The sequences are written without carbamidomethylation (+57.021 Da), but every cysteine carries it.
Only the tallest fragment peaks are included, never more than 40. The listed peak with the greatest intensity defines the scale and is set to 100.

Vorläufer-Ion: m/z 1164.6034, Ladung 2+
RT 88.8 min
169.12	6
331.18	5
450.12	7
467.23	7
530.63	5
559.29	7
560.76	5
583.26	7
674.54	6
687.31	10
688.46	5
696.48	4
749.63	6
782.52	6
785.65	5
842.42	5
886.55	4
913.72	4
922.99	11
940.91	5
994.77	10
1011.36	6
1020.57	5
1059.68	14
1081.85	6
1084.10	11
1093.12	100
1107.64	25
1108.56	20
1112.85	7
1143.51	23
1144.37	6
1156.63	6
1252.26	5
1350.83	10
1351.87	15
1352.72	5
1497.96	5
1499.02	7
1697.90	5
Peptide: [+43.0058]-TPVGSFAGAFGSVPAHELGATAIK - 35%
Neutral mass: 2327.192 Da
Fragment annotation:
* 1107.64 = y11
* 1108.56 = y11 isotope
* 922.99 = y19++
* 994.77 = y21++
* 1350.83 = y14
* 467.23 = b5-H2O
* 749.63 = y15++
* 331.18 = y3
* 1497.96 = y15

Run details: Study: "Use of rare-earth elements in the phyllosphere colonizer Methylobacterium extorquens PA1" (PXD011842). The material is from Methylorubrum extorquens PA1. Sample conditions: strain: PA1; material: bacterial cells. Peptides were produced with trypsin as the protease. MS instrument: Orbitrap Fusion | fragmentation: HCD. Fragment masses are of low resolution, good to about 0.5 m/z.